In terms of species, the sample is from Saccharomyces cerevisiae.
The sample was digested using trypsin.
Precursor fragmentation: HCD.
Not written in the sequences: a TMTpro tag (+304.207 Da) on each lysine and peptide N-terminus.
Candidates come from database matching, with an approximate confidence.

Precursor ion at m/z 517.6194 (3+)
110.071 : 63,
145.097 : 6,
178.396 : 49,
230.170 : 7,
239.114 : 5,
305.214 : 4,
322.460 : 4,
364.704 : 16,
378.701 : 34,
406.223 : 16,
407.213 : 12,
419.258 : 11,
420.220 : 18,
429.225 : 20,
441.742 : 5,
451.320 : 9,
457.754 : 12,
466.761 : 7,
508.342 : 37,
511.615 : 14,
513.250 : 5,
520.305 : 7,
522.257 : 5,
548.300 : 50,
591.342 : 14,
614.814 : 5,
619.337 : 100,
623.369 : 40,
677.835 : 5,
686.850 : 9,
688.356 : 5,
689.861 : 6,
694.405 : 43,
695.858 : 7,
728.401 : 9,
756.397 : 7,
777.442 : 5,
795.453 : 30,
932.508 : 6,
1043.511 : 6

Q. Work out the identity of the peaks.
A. 451.320 -> y1 +K; 508.342 -> y2 +G; 623.369 -> y3 +D; 694.405 -> y4 +A; 795.453 -> y5 +T; 932.508 -> y6 +H; 466.761 -> y6++; 419.258 -> b1 +N; 548.300 -> b2 +E; 619.337 -> b3 +A; 756.397 -> b4 +H; 378.701 -> b4++; 429.225 -> b5++ +T; 1043.511 -> b7 +AD; 522.257 -> b7++; 777.442 -> y5-H2O; 457.754 -> y6-H2O++; 420.220 -> b5-H2O++; 513.250 -> b7-H2O++; 520.305 -> a2; 591.342 -> a3; 728.401 -> a4; 511.615 -> p-H2O+++; 239.114 -> int HT; 110.071 -> Imm-H; 305.214 -> intact tag

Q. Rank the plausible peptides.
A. NEAHTADGK
Posterior probability: 99%

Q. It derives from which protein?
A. Uncharacterized protein YML037C (YML037C, Q03703), residues 164 to 172.

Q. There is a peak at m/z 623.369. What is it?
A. mz=623.369; ion=y3; description=the last 3 residues (DGK), charge 1+

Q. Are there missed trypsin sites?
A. None were missed.